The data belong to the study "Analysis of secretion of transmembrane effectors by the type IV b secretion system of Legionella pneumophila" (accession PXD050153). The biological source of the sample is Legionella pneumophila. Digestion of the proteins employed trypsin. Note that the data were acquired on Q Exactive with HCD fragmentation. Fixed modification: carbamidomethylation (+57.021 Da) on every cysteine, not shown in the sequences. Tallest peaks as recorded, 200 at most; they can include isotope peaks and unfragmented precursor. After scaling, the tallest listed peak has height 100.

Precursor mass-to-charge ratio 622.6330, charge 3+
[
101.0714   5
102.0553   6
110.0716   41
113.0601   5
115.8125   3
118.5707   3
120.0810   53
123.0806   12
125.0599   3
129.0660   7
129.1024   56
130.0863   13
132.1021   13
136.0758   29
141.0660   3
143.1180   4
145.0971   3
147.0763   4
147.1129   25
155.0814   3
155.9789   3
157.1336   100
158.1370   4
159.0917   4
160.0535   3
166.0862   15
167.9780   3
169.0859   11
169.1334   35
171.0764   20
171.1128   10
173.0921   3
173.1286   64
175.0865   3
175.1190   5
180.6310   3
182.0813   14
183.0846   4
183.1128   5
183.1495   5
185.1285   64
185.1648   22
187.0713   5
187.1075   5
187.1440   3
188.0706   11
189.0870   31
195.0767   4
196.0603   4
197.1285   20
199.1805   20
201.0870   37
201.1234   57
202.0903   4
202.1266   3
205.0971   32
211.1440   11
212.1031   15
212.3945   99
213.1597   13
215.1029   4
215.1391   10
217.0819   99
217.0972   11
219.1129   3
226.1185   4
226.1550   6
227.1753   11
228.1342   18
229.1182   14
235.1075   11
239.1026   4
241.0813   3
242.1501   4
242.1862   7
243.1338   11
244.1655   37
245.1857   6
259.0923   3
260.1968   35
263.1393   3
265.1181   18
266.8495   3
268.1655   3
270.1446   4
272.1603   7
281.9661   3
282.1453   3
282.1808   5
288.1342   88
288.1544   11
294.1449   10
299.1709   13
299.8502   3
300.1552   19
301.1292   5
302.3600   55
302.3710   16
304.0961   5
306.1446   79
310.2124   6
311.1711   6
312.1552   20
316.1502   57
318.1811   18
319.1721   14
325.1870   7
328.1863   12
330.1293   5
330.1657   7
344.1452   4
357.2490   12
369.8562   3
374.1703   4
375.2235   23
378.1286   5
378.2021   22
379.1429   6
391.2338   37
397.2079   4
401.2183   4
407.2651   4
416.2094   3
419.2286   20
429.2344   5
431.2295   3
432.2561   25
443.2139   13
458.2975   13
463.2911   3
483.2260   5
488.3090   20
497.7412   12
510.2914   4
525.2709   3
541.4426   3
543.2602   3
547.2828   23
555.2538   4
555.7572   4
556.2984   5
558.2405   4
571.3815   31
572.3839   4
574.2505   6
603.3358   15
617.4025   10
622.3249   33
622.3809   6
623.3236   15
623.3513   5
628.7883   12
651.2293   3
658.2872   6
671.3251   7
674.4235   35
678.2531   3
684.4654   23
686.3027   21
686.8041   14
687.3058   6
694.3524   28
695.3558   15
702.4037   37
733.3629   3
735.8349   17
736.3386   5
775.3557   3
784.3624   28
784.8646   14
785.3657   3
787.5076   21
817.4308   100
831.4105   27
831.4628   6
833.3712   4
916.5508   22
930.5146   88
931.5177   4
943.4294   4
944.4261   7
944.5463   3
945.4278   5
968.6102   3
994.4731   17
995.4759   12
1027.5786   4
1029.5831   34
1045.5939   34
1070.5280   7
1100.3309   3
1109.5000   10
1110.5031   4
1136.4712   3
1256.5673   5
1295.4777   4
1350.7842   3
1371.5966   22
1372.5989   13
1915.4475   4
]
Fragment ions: 110.0716 is immonium H; 120.0810 is immonium F; 136.0758 is immonium Y; 157.1336 is a2; 158.1370 is a2 M+1; 175.1190 is y1; 185.1285 is b2; 282.1453 is b3-NH3; 299.1709 is b3; 311.1711 is int NPV; 312.1552 is int PVD; 316.1502 is int DLS; 319.1721 is y3; 325.1870 is int LNP; 378.1286 is int DFD; 416.2094 is y7²⁺; 432.2561 is y4; 497.7412 is y8²⁺; 547.2828 is y5; 555.2538 is y9²⁺; 555.7572 is y9²⁺ M+1; 574.2505 is int PVDFD; 628.7883 is y10²⁺; 686.3027 is y11²⁺; 686.8041 is y11²⁺ M+1; 687.3058 is y11²⁺ M+2; 694.3524 is y6; 695.3558 is y6 M+1; 735.8349 is y12²⁺; 736.3386 is y12²⁺ M+1; 775.3557 is y13-H2O²⁺; 784.3624 is y13²⁺; 784.8646 is y13²⁺ M+1; 785.3657 is y13²⁺ M+2; 831.4105 is y7; 994.4731 is y8; 995.4759 is y8 M+1; 1109.5000 is y9; 1110.5031 is y9 M+1; 1256.5673 is y10; 1371.5966 is y11; 1372.5989 is y11 M+1
First choice: ALNPVDFDYHFDLSGR - firm
Elemental formula: C85H120N22O26; Intensity explained: 25%; Backbone bonds with an ion: 13 of 15; Peptide ends: one end was not made by the enzyme; Stretches of unproven order: A1-L2, S14-G15